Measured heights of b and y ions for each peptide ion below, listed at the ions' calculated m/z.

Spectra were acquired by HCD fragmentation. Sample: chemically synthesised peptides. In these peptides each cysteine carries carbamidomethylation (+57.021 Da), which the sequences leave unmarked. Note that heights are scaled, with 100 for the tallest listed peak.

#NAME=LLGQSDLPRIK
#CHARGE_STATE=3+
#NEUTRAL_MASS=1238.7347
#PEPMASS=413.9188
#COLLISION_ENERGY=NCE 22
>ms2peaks
227.18;10.00 [b2]
313.72;3.00 [y5++]
414.75;3.00 [y7++]
478.78;2.00 [y8++]
499.29;1.00 [b5]
507.29;100.00 [y9++]
513.35;6.00 [y4]
563.83;32.01 [y10++]
614.31;2.00 [b6]
626.43;4.00 [y5]
741.46;1.00 [y6]
828.49;6.00 [y7]

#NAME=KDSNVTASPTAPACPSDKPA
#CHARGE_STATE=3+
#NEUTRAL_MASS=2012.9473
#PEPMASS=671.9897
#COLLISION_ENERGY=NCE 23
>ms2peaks
187.11;24.00 [y2]
244.13;2.00 [b2]
307.66;10.00 [y6++]
315.20;4.00 [y3]
331.16;1.00 [b3]
387.68;11.00 [y7++]
402.20;4.00 [b8++]
430.23;1.00 [y4]
450.72;2.00 [b9++]
471.72;100.00 [y9++]
501.25;8.00 [b10++]
507.24;14.00 [y10++]
517.26;2.00 [y5]
536.77;8.00 [b11++]
544.27;9.00 [b5]
585.29;5.00 [b12++]
606.29;15.00 [y12++]
614.31;39.99 [y6]
620.81;5.00 [b13++]
645.32;4.00 [b6]
649.81;4.00 [y13++]
700.83;3.00 [b14++]
716.36;11.00 [b7]
774.35;13.00 [y7]
785.38;5.00 [y16++]
803.39;22.00 [b8]
845.38;6.00 [y8]
914.43;1.00 [b18++]
942.43;50.00 [y9]
943.43;42.99 [y19++]
1001.49;8.00 [b10]
1013.47;4.00 [y10]
1072.53;32.01 [b11]
1114.52;1.00 [y11]
1240.62;2.00 [b13]
1400.65;1.00 [b14]

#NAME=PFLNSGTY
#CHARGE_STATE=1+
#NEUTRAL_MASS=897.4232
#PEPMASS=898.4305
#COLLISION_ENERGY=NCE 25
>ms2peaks
182.08;2.00 [y1]
245.13;60.01 [b2]
283.13;6.00 [y2]
340.15;6.00 [y3]
358.21;52.00 [b3]
427.18;9.00 [y4]
472.26;100.00 [b4]
541.23;35.01 [y5]
559.29;60.01 [b5]
616.31;24.00 [b6]
654.31;52.00 [y6]
717.36;49.00 [b7]
801.38;12.00 [y7]

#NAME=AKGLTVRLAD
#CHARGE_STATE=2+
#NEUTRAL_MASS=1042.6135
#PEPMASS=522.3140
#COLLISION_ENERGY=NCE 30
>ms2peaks
200.14;23.00 [b2]
257.16;3.00 [b3]
363.73;1.00 [b7++]
370.24;3.00 [b4]
420.28;3.00 [b8++]
455.80;6.00 [b9++]
474.27;3.00 [y4]
486.80;27.00 [y9++]
573.34;7.00 [y5]
674.38;27.00 [y6]
726.46;1.00 [b7]
787.47;10.00 [y7]
844.49;100.00 [y8]

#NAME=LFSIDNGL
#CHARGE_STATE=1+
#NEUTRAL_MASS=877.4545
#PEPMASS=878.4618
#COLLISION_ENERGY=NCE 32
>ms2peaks
189.12;10.00 [y2]
261.16;91.26 [b2]
303.17;18.75 [y3]
348.19;100.00 [b3]
418.19;10.00 [y4]
531.28;8.75 [y5]
576.30;15.00 [b5]
618.31;6.25 [y6]
747.37;8.75 [b7]

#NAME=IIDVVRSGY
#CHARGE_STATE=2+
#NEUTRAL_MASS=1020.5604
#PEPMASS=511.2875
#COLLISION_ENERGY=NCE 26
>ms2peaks
182.08;7.00 [y1]
227.18;18.99 [b2]
342.20;8.00 [b3]
441.27;2.00 [b4]
454.75;2.00 [y8++]
482.24;4.00 [y4]
581.30;12.00 [y5]
680.37;10.00 [y6]
696.44;1.00 [b6]
795.40;100.00 [y7]
908.48;12.00 [y8]

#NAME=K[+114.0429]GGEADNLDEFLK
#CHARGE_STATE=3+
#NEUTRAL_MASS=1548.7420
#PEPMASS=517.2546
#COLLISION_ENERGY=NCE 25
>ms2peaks
147.11;15.00 [y1]
260.20;8.00 [y2]
279.14;3.00 [b5++]
300.17;2.00 [b2]
336.65;6.00 [b6++]
357.19;3.00 [b3]
382.71;5.00 [y6++]
393.67;11.00 [b7++]
407.27;8.00 [y3]
439.73;4.00 [y7++]
450.21;4.00 [b8++]
486.23;20.00 [b4]
536.31;28.00 [y4]
557.27;21.00 [b5]
572.25;1.00 [b10++]
651.33;100.00 [y5]
672.29;25.00 [b6]
764.42;23.00 [y6]
786.34;54.00 [b7]
878.46;9.00 [y7]
899.42;2.00 [b8]
993.49;2.00 [y8]

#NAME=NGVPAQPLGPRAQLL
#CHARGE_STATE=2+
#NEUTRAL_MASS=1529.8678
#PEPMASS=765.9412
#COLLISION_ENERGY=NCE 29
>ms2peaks
132.10;2.00 [y1]
172.07;33.01 [b2]
245.19;2.00 [y2]
271.14;47.00 [b3]
482.80;2.00 [y9++]
546.83;2.00 [y10++]
567.29;4.00 [b6]
630.87;42.99 [y12++]
680.41;3.00 [y13++]
697.44;6.00 [y6]
700.39;1.00 [b14++]
754.46;11.00 [y7]
867.54;2.00 [y8]
964.59;75.98 [y9]
1092.65;7.00 [y10]
1163.69;6.00 [y11]
1260.74;100.00 [y12]

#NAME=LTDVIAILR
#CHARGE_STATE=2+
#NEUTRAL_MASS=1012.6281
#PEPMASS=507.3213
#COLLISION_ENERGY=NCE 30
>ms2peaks
175.12;8.00 [y1]
215.14;39.99 [b2]
288.20;8.00 [y2]
293.21;1.00 [y5++]
330.17;37.99 [b3]
401.29;12.00 [y3]
429.23;16.00 [b4]
472.32;60.01 [y4]
542.32;2.00 [b5]
585.41;81.01 [y5]
613.36;2.00 [b6]
684.48;27.00 [y6]
799.50;100.00 [y7]
900.55;31.01 [y8]

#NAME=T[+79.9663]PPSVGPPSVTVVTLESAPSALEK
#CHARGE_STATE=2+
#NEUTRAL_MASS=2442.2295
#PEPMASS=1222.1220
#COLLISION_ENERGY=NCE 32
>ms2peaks
147.11;15.00 [y1]
389.24;14.00 [y3]
547.31;8.00 [y5]
644.36;100.00 [y6]
715.40;20.00 [y7]
802.43;35.01 [y8]
913.00;66.99 [y18++]
931.47;22.00 [y9]
1044.56;10.00 [y10]
1083.09;12.00 [y22++]
1131.61;95.02 [y23++]
1145.60;42.99 [y11]
1244.67;29.00 [y12]
1343.74;13.00 [y13]
1444.79;32.01 [y14]
1543.86;16.00 [y15]
1825.00;21.00 [y18]
1882.02;21.00 [y19]

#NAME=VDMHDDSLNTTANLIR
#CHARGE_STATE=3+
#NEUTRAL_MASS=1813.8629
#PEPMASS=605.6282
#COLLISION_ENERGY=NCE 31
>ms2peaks
175.12;23.00 [y1]
215.10;6.00 [b2]
288.20;15.00 [y2]
344.21;2.00 [y6++]
400.65;2.00 [b7++]
401.29;13.00 [y3]
483.20;8.00 [b4]
514.21;5.00 [b9++]
515.33;52.00 [y4]
564.73;4.00 [b10++]
586.37;100.00 [y5]
598.23;11.00 [b5]
687.41;64.99 [y6]
713.26;12.00 [b6]
788.46;36.01 [y7]
800.29;42.99 [b7]
902.51;22.00 [y8]
913.37;18.01 [b8]
1027.41;14.00 [b9]
1128.46;1.00 [b10]

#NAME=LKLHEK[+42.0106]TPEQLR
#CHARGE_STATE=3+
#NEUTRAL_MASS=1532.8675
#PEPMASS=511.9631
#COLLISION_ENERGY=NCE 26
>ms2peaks
175.12;3.00 [y1]
242.19;5.00 [b2]
288.20;3.00 [y2]
321.68;48.00 [y5++]
372.21;5.00 [y6++]
396.24;18.01 [b6++]
416.26;10.00 [y3]
446.77;64.99 [b7++]
457.26;2.00 [y7++]
492.33;5.00 [b4]
495.29;3.00 [b8++]
521.78;3.00 [y8++]
545.30;8.00 [y4]
559.81;4.00 [b9++]
590.31;15.00 [y9++]
621.37;3.00 [b5]
623.84;2.00 [b10++]
642.36;100.00 [y5]
646.85;54.98 [y10++]
710.90;32.01 [y11++]
743.40;15.00 [y6]
791.48;4.00 [b6]
892.53;14.00 [b7]
913.51;4.00 [y7]
1042.55;5.00 [y8]